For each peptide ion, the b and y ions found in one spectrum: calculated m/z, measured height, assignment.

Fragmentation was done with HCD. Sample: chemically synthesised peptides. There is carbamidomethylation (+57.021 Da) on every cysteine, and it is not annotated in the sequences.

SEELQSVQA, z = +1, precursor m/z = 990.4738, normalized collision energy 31
217.082 <54.3%> b2
218.114 <13.0%> y2
317.182 <3.5%> y3
346.124 <100.0%> b3
459.209 <32.5%> b4
587.267 <5.0%> b5
674.299 <9.2%> b6
773.368 <3.1%> b7

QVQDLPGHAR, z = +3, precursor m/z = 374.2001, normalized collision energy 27
175.119 <14.0%> y1
192.111 <12.5%> y3++
228.134 <8.9%> b2
246.156 <9.3%> y2
269.148 <100.0%> y5++
325.690 <16.7%> y6++
383.204 <17.3%> y7++
383.215 <17.3%> y3
438.222 <14.5%> b8++
440.236 <36.4%> y4
447.233 <8.9%> y8++
537.289 <79.4%> y5
650.373 <8.1%> y6

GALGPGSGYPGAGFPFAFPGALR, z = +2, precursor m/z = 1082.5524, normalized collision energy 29
175.119 <7.5%> y1
242.150 <3.2%> b3
288.203 <3.0%> y2
299.171 <3.5%> b4
453.246 <3.0%> b6
513.314 <38.9%> y5
540.278 <5.8%> b7
597.299 <6.7%> b8
660.383 <10.8%> y6
702.875 <11.3%> y14++
731.420 <4.1%> y7
760.362 <17.0%> b9
784.406 <4.6%> y15++
933.470 <32.0%> y19++
961.981 <16.6%> y20++
975.541 <31.1%> y9
985.474 <3.5%> b12
1018.523 <6.9%> y21++
1122.609 <3.8%> y10
1179.631 <14.0%> y11
1189.564 <7.6%> b14
1250.668 <4.2%> y12
1307.690 <6.6%> y13
1404.742 <100.0%> y14
1567.806 <7.6%> y15
1624.827 <11.5%> y16
1711.859 <3.5%> y17

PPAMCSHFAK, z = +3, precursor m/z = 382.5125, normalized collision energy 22
147.113 <7.7%> y1
365.218 <7.5%> y3
391.160 <8.6%> b7++
440.694 <5.6%> y7++
464.694 <7.2%> b8++
476.212 <12.5%> y8++
500.212 <8.7%> b9++
502.277 <2.7%> y4
524.739 <100.0%> y9++
749.340 <6.9%> y6
880.380 <9.2%> y7
951.418 <10.4%> y8

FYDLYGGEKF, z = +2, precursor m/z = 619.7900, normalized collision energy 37
166.086 <9.4%> y1
294.181 <87.0%> y2
311.139 <39.4%> b2
423.224 <10.7%> y3
426.166 <100.0%> b3
480.245 <22.8%> y4
537.267 <70.1%> y5
700.330 <61.8%> y6
813.414 <29.0%> y7
928.441 <62.3%> y8
1091.504 <17.2%> y9

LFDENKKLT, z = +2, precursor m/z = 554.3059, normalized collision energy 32
120.066 <19.0%> y1
261.160 <46.6%> b2
302.195 <2.3%> y5++
361.245 <24.1%> y3
366.716 <5.4%> y6++
376.187 <23.2%> b3
424.230 <48.3%> y7++
438.235 <38.8%> b7++
489.340 <14.7%> y4
494.777 <42.6%> b8++
497.764 <100.0%> y8++
505.229 <6.7%> b4
603.382 <18.2%> y5
619.272 <5.2%> b5
732.425 <20.4%> y6
747.367 <8.3%> b6
847.452 <92.5%> y7
875.462 <60.1%> b7
988.546 <5.2%> b8
994.520 <27.9%> y8

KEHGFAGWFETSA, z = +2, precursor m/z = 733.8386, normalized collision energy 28
177.087 <65.0%> y2
258.145 <8.4%> b2
278.135 <42.3%> y3
364.180 <1.3%> b7++
395.204 <21.5%> b3
407.177 <9.0%> y4
452.225 <6.8%> b4
457.219 <25.4%> b8++
530.754 <51.6%> b9++
554.246 <10.6%> y5
595.275 <100.0%> b10++
599.294 <19.2%> b5
645.799 <82.7%> b11++
670.331 <25.5%> b6
689.315 <25.8%> b12++
727.352 <15.1%> b7
740.325 <2.2%> y6
797.346 <2.5%> y7
868.384 <4.2%> y8
913.432 <69.0%> b8
1015.452 <4.0%> y9
1060.500 <55.1%> b9
1189.542 <47.1%> b10
1209.532 <4.9%> y11
1290.590 <11.0%> b11

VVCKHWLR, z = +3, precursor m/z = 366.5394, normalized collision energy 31
175.119 <24.6%> y1
199.144 <3.9%> b2
288.203 <16.9%> y2
306.174 <25.5%> y4++
370.222 <10.2%> y5++
450.237 <55.1%> y6++
474.282 <57.0%> y3
499.771 <29.7%> y7++
611.341 <100.0%> y4
739.436 <32.6%> y5
899.467 <9.4%> y6

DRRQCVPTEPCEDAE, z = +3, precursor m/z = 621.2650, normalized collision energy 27
148.060 <35.9%> y1
219.098 <14.2%> y2
334.124 <2.2%> y3
408.201 <5.1%> b6++
507.251 <4.9%> b8++
571.772 <81.7%> b9++
620.299 <7.4%> b10++
700.314 <23.6%> b11++
720.250 <5.2%> y6
764.835 <24.4%> b12++
822.349 <100.0%> b13++
857.867 <44.8%> b14++

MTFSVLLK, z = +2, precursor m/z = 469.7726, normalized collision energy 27
147.113 <6.3%> y1
233.095 <31.7%> b2
260.197 <8.8%> y2
353.729 <3.2%> y6++
373.281 <8.9%> y3
380.164 <0.4%> b3
404.252 <3.0%> y7++
472.349 <5.6%> y4
559.381 <25.0%> y5
706.450 <100.0%> y6
807.497 <77.3%> y7

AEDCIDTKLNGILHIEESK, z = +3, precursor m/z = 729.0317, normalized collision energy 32
147.113 <69.3%> y1
201.087 <94.9%> b2
234.145 <89.4%> y2
316.114 <38.1%> b3
363.187 <14.4%> y3
371.690 <18.9%> y6++
476.145 <16.1%> b4
492.230 <50.8%> y4
570.306 <11.9%> y10++
605.314 <55.6%> y5
741.420 <49.8%> y13++
742.373 <77.1%> y6
798.933 <79.7%> y14++
855.457 <100.0%> y7
855.475 <100.0%> y15++
935.491 <31.8%> y16++
976.475 <12.8%> b17++
993.004 <67.4%> y17++
1139.605 <14.7%> y10
1252.690 <18.3%> y11